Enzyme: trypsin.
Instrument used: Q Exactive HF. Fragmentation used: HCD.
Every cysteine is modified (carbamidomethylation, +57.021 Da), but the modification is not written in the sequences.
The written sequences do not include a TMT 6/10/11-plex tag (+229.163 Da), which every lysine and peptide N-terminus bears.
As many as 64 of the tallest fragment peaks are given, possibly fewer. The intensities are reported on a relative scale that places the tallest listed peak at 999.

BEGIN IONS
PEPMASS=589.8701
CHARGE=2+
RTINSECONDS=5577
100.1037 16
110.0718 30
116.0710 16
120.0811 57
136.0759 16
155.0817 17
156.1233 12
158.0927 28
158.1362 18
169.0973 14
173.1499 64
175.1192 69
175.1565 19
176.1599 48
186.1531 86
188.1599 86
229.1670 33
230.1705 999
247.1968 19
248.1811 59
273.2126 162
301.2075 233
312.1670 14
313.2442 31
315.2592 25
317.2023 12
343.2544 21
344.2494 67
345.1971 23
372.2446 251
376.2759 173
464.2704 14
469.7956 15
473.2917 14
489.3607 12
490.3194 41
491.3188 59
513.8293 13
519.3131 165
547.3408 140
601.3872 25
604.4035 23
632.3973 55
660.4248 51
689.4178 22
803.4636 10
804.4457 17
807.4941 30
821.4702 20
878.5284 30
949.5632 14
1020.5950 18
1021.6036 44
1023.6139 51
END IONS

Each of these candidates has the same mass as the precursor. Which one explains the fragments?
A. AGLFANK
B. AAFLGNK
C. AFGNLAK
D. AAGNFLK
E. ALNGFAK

Option: B; peptide: AAFLGNK.

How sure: firm, 99%
Marked peaks:
- 120.0811: imm F
- 230.1705: intact tag
- 273.2126: a1
- 301.2075: b1
- 344.2494: a2
- 372.2446: b2
- 376.2759: y1
- 473.2917: y2-NH3
- 490.3194: y2
- 491.3188: a3
- 519.3131: b3
- 547.3408: y3
- 604.4035: a4
- 632.3973: b4
- 660.4248: y4
- 689.4178: b5
- 803.4636: b6
- 807.4941: y5
- 878.5284: y6